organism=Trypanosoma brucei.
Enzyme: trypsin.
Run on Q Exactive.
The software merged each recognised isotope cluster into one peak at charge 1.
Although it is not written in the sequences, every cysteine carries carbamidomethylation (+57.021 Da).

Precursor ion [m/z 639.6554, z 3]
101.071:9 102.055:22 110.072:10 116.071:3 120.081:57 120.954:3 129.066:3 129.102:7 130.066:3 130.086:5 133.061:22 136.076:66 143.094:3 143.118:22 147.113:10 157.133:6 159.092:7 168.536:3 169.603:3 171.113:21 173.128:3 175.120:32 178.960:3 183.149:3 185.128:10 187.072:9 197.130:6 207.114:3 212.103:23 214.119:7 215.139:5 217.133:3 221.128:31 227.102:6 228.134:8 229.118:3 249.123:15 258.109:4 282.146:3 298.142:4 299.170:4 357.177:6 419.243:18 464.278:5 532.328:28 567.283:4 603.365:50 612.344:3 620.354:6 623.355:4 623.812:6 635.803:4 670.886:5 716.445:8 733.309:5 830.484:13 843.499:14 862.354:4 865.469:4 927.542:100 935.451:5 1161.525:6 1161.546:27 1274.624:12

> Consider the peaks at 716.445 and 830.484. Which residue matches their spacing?
They sit 114.039 apart, and that matches asparagine (N) (residue mass 114.043).

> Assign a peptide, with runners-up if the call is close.
VAGEFDNEQPNLALMIR
Confidence: near certain, 99%
Next best: -

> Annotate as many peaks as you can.
175.120 y1
419.243 y3
532.328 y4
603.365 y5
716.445 y6
830.484 y7
927.542 y8
464.278 y8++
171.113 b2
228.134 b3
357.177 b4
733.309 b7
862.354 b8
143.118 a2
129.066 internal AG
157.133 internal LA-CO
185.128 internal LA
187.072 internal GE
212.103 internal PN
258.109 internal EQ
299.170 internal NLA
101.071 imm Q
102.055 imm E
120.081 imm F

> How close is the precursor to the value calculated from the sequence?
The calculated m/z comes out at 639.6560, for an error of -1.0 ppm.

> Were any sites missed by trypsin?
There are none.